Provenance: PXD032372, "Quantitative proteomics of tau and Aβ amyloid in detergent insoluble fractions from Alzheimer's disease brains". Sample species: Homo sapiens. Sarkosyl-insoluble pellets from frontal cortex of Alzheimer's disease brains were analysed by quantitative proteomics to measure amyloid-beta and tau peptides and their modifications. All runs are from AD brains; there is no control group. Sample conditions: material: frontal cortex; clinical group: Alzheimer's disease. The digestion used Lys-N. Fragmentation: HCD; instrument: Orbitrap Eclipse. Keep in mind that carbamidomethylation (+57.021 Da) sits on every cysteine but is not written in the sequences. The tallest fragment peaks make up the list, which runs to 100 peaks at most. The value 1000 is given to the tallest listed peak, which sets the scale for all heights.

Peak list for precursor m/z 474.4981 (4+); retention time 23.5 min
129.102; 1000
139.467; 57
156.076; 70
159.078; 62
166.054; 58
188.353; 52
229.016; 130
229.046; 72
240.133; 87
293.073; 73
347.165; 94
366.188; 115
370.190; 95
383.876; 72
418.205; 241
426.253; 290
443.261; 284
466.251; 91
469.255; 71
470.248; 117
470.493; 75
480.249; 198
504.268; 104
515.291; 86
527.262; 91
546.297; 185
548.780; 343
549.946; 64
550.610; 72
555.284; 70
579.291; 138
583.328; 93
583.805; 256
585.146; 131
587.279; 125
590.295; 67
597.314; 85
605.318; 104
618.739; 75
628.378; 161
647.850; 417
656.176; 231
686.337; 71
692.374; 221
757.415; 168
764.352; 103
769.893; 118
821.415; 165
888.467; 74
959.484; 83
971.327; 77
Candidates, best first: {"KTQNDVLHAENVKAGRD": "99%"}
Modifications: none | Formula: C78H131N27O28 | Precursor error: -1.3 ppm | Share of listed intensity explained: 25% | Bond coverage: 8 of 16 | Taxon: Homo sapiens | Precursor neutral mass: 1893.963 Da
Peak assignments: 548.780 is y10^2; 418.205 is y4; 480.249 is y9^2; 546.297 is y5; 587.279 is b5; 470.248 is p-17^4; 366.188 is y10^3; 605.318 is y11^2; 504.268 is b9^2; 347.165 is y3; 959.484 is y9; 888.467 is y8; 686.337 is b6